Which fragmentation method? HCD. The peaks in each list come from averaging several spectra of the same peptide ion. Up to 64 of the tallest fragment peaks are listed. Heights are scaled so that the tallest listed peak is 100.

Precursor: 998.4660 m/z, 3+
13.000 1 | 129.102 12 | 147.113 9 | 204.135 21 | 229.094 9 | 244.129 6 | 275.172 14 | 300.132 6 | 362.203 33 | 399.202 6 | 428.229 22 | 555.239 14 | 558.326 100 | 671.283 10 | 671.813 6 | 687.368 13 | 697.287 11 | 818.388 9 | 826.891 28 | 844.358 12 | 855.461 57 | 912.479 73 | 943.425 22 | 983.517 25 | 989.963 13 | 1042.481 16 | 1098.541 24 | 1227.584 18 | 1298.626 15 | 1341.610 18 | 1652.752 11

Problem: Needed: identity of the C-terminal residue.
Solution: Lysine, i.e. K.

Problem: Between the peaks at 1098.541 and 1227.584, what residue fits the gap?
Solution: Here the gap is 129.043, a match for glutamate (E) with its residue mass of 129.043.

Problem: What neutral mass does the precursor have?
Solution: 2992.376 Da, obtained as 3 × (m/z − 1.00728).

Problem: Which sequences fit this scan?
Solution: LSGM[+15.9949]YEFVVNNAPEQAEDAGPAEPVSAGK (99%)

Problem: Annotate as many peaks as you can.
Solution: y_1-18 at 129.10, y_1 at 147.11, y_2 at 204.14, internal NN at 229.09, y_3 at 275.17, internal NNA at 300.13, y_4 at 362.20, internal VNNA at 399.20, y_9^2+ at 428.23, internal PEQAE at 555.24, y_6 at 558.33, y_7 at 687.37, b_6 at 697.29, y_17-17^2+ at 818.39, y_17^2+ at 826.89, b_7 at 844.36, y_9 at 855.46, y_10 at 912.48, b_8 at 943.43, y_11 at 983.52, b_9 at 1042.48, y_12 at 1098.54, y_13 at 1227.58, y_14 at 1298.63, b_12 at 1341.61